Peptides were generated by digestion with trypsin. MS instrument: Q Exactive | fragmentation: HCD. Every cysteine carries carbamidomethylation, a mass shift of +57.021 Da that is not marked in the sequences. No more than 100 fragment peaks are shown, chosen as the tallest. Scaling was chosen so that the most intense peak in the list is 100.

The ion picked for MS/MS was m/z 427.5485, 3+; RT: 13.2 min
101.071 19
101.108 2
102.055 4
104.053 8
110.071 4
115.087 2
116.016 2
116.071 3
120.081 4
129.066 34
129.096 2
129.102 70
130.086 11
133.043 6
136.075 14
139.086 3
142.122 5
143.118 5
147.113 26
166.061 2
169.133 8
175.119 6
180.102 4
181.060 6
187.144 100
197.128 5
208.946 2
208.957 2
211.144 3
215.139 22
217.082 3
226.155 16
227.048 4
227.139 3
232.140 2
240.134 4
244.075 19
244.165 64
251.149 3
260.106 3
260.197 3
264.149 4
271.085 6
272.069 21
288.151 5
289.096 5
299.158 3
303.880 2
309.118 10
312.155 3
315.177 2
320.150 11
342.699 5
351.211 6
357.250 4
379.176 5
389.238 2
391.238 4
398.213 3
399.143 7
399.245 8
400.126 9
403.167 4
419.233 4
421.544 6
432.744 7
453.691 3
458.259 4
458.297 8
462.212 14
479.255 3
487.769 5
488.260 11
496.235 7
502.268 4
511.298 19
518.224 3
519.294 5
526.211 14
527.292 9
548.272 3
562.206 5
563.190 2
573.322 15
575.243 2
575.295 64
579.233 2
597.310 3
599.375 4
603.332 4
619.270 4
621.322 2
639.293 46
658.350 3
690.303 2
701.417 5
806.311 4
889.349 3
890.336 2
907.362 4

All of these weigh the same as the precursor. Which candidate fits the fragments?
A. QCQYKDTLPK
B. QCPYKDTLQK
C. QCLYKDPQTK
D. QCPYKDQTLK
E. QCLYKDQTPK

Candidate A, QCQYKDTLPK. b and y ions that find a matching peak: 9 for A, 2 for B, 2 for C, 3 for D and 3 for E.

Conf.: near certain
Peak annotations:
129.102: y1-H2O
244.165: y2
147.113: y1
272.069: b2-NH3
101.071: a1
226.155: y2-H2O
573.322: y5
136.075: imm(Y)
130.086: y1-NH3
488.260: y8-NH3++
400.126: b3-NH3
458.297: y4
432.744: y7++
399.143: b3-H2O
421.544: prec-H2O+++
271.085: b2-H2O
133.043: imm(C(cam))
351.211: y6++
562.206: b4-H2O
342.699: y6-NH3++
289.096: b2
701.417: y6
487.769: y8-H2O++
458.259: internal KDTL
403.167: b6-H2O++
806.311: b6-NH3
357.250: y3
907.362: b7-NH3
227.139: y2-NH3
453.691: b7-H2O++
563.190: b4-NH3
690.303: b5-H2O
101.108: imm(K)